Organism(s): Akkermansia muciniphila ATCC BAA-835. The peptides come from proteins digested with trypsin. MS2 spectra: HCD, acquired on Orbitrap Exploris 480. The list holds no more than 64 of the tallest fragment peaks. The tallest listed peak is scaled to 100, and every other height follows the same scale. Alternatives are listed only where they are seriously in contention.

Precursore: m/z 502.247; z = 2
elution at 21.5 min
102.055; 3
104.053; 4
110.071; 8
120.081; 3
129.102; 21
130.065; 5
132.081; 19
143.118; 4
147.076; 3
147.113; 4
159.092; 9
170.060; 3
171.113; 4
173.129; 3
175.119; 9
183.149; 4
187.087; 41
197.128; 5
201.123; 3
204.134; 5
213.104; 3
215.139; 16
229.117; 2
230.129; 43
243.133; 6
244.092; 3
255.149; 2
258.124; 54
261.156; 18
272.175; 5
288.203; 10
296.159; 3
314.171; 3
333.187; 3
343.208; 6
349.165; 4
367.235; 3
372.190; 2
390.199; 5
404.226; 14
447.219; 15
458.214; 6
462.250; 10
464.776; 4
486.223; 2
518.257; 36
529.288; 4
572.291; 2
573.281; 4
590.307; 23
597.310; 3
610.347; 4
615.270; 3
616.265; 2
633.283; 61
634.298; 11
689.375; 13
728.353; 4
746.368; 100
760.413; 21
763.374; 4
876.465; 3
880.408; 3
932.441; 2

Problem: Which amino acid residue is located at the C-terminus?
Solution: It is lysine (K).

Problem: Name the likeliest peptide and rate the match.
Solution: AWLDAGEGGK 0.99

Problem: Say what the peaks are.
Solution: 102.055: imm(E) | 129.102: y1-H2O | 147.113: y1 | 159.092: imm(W) | 201.123: int(LD-CO) | 204.134: y2 | 229.117: int(LD) | 230.129: a2 | 244.092: int(DAG) | 258.124: b2 | 261.156: y3 | 372.190: y4-H2O | 390.199: y4 | 447.219: y5 | 458.214: y9-NH3 2+ | 518.257: y6 | 615.270: y7-H2O | 633.283: y7 | 728.353: y8-H2O | 746.368: y8 | 932.441: y9
Apparently also in the isolation window: SSLKSKLEMVAASR (3+), giving 175.119: y1 | 333.187: y3 | 404.226: y4 | 763.374: y7 | 876.465: y8